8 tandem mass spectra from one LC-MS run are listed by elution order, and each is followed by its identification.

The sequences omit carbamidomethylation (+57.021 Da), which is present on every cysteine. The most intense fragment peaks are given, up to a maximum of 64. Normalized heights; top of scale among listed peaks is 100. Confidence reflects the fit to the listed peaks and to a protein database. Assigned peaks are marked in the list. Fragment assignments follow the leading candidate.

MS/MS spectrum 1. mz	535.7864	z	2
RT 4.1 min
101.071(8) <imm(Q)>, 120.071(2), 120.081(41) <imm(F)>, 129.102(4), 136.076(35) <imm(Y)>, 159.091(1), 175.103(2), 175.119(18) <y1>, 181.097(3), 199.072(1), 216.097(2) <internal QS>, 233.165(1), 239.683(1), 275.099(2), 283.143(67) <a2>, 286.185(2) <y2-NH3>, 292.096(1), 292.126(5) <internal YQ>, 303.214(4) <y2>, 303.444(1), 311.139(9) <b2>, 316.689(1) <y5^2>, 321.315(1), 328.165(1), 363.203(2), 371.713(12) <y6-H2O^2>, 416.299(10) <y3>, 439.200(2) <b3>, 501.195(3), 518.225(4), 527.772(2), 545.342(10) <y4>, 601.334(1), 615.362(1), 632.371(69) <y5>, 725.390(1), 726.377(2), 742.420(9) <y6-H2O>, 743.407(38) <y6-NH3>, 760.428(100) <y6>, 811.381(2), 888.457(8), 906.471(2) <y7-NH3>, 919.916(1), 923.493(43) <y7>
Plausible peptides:
1. FYQSEIKR	very strong
Molecular formula: C49H75N13O14
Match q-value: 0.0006

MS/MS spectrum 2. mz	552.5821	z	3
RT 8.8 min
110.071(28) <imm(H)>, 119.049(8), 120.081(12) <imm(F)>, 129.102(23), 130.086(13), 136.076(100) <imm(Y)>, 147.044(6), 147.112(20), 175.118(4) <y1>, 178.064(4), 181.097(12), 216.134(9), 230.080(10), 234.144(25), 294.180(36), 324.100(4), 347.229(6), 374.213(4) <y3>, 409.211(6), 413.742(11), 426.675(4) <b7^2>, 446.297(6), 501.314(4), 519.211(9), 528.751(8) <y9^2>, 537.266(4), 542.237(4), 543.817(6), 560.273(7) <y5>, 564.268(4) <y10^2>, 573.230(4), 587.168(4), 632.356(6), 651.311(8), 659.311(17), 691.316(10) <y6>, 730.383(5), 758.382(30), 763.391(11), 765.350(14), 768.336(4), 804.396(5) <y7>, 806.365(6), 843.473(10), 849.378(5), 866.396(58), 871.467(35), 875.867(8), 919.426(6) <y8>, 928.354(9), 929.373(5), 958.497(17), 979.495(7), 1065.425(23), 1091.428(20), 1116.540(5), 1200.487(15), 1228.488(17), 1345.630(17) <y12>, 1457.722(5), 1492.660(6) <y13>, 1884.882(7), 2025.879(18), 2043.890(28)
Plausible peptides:
1. YM(+15.99)AFAHDLMADAQR	very strong
Molecular formula: C71H106N20O22S2
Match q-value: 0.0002

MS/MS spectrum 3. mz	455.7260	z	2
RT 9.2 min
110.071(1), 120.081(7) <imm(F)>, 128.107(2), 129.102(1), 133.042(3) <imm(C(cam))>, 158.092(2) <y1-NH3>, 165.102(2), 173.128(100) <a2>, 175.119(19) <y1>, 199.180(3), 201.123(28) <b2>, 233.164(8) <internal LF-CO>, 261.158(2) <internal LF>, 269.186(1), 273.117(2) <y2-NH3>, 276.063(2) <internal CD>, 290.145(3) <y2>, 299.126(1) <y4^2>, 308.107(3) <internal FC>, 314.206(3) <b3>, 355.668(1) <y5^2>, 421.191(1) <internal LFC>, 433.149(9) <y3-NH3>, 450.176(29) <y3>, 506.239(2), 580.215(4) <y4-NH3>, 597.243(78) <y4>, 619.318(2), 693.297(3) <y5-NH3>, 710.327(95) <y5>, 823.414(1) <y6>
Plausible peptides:
1. SLLFCDR	very strong
Molecular formula: C39H63N11O12S
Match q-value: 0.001

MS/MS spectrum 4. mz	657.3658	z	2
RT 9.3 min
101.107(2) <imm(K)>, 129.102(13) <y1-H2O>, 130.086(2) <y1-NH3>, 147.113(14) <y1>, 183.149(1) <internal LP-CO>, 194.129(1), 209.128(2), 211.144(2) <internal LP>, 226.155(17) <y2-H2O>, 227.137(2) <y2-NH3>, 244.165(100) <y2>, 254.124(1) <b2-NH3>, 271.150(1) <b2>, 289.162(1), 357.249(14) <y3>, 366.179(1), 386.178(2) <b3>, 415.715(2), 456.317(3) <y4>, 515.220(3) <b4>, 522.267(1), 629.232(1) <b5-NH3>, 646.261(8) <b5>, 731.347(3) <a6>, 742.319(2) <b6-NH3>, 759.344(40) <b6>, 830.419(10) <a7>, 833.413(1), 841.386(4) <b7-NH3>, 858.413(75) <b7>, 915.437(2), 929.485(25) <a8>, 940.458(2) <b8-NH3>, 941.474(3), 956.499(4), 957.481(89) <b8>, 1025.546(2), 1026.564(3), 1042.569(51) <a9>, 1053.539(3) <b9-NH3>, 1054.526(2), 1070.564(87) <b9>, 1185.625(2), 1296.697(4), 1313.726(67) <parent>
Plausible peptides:
1. NRDEMLVVLPK	very strong
Molecular formula: C57H100N16O17S
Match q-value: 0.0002

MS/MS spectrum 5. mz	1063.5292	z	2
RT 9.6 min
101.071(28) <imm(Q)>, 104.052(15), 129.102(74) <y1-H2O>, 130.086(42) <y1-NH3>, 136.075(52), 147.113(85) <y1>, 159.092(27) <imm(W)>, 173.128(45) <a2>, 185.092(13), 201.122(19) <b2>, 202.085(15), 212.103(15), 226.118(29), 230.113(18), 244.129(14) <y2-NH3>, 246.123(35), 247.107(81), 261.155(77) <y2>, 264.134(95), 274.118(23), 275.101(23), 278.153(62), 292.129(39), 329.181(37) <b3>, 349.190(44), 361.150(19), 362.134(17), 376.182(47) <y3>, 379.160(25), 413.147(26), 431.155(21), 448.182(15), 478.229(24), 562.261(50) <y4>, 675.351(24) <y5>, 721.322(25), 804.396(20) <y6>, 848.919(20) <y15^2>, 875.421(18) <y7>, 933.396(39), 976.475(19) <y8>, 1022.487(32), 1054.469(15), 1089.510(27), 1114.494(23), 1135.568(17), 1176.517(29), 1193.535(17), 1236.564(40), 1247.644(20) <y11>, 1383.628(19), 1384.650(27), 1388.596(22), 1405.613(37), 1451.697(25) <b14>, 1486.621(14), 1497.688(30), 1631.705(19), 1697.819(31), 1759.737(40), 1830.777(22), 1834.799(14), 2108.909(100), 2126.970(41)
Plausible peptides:
1. SIQTPQSHGTLTAELWDNK	very strong
Molecular formula: C92H144N26O32
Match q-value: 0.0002
Apparently also in the isolation window: QYSSYNFFRPDNEEAMK (2+, m/z 1063.47): y2 278.153, b2 292.129, y3 349.190, b3 379.160, y4 478.229, y6 721.322, y8 933.396, b9 1193.535, y10 1236.564, y11 1383.628, b11 1405.613, y15 1834.799

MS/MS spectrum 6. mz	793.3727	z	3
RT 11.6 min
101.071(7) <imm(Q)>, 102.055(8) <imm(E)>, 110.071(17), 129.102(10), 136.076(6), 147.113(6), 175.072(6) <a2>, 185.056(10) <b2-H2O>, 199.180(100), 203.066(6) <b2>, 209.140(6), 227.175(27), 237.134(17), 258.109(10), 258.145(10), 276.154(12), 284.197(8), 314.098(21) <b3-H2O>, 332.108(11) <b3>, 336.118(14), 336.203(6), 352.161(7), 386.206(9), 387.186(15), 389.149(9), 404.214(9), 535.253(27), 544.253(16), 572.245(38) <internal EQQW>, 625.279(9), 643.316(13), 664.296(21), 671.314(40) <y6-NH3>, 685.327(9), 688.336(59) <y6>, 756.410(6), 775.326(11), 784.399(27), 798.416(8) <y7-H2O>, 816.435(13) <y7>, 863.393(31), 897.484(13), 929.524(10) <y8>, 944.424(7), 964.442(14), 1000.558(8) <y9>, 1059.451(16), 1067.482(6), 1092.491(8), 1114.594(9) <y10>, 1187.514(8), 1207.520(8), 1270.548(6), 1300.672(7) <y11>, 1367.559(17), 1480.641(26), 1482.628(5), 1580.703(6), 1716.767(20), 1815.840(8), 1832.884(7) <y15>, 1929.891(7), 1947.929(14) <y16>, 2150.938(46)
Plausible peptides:
1. DSEVDFEQQWNALKPNTNSR	very strong
Molecular formula: C101H152N30O37
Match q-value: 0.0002
Apparently also in the isolation window: LLGYDVHVLCDQTAQEMQEK (3+, m/z 793.04): y1 147.113, b2 227.175, y2 276.154, b3 284.197, y3 404.214, y4 535.253, y5 664.296, y7 863.393, b8 897.484, y8 964.442, y9 1092.491, y10 1207.520, y11 1367.559, y12 1480.641, y14 1716.767, y15 1815.840, y18 2150.938

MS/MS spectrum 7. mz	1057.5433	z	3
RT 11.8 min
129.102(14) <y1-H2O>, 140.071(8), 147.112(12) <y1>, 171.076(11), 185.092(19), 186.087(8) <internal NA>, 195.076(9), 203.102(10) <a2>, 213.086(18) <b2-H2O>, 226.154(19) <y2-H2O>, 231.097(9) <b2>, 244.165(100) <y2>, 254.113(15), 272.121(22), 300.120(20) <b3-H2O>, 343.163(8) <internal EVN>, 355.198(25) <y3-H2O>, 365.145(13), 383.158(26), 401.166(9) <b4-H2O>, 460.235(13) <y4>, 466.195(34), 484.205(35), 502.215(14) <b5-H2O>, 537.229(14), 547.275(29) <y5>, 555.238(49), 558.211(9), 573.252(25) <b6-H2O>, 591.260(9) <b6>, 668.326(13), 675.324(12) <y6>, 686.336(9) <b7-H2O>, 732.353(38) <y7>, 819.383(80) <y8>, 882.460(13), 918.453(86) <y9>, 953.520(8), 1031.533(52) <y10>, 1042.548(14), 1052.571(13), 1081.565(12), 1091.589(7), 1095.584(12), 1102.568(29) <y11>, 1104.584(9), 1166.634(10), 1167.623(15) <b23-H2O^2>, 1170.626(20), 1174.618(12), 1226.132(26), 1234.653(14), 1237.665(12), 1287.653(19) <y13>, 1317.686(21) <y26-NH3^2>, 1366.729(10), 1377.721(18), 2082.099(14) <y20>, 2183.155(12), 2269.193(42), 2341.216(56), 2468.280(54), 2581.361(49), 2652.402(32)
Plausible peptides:
1. ETSTTALQASVARPELEVNAAIVSGQSSEPK	strong
Molecular formula: C133H224N38O51
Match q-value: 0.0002

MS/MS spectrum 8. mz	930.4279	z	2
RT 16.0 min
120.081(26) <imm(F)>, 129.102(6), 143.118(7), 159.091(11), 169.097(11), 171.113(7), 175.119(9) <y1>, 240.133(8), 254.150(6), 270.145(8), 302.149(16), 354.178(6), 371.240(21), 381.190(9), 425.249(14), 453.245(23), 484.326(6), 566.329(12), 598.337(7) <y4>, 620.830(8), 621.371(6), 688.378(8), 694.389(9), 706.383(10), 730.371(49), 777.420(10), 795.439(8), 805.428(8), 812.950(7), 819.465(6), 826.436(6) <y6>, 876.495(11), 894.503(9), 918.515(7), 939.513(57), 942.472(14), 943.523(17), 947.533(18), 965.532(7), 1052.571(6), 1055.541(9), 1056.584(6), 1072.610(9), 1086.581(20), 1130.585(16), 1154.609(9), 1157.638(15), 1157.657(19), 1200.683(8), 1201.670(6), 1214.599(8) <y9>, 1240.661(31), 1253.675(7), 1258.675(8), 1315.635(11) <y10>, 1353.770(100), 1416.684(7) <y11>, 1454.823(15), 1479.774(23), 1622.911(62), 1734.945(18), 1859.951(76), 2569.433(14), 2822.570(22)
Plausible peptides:
1. ADEQTTCEVLDYFLR	strong
Molecular formula: C80H122N20O29S
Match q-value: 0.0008

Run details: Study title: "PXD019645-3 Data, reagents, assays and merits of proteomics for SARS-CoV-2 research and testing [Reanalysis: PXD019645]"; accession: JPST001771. Sample conditions: material: cells. Proteolysis was carried out with trypsin. The spectra were recorded on Orbitrap Fusion Lumos.